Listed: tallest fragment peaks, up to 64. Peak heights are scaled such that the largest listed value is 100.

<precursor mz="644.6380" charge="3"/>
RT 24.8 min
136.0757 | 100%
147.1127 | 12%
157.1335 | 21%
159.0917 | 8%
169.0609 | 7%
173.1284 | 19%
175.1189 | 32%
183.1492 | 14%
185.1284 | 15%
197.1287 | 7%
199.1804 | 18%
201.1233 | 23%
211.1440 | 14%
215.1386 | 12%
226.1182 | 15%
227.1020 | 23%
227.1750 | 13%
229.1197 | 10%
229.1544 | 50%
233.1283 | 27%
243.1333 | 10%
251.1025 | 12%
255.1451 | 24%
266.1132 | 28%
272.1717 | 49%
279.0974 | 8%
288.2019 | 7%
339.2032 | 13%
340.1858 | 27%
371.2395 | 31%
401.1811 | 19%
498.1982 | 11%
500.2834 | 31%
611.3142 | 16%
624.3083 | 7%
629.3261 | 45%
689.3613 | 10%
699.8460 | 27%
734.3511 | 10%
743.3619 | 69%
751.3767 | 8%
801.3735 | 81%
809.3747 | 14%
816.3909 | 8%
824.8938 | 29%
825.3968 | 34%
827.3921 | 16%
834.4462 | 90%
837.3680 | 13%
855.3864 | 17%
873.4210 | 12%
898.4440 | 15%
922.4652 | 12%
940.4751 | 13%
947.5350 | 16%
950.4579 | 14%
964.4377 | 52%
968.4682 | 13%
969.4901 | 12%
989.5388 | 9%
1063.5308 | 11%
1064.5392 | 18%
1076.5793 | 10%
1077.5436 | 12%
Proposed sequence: no confident match

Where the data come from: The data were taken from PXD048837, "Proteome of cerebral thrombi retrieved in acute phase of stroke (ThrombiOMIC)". The specimen is from Homo sapiens. Sample conditions: material: cerebral thrombus; clinical group: acute ischemic stroke with large vessel occlusion; treatment: mechanical thrombectomy; extract: gel portion 130-40 kDa, in-gel tryptic digest. The protease here was trypsin. Instrument: Q Exactive (fragmentation by HCD).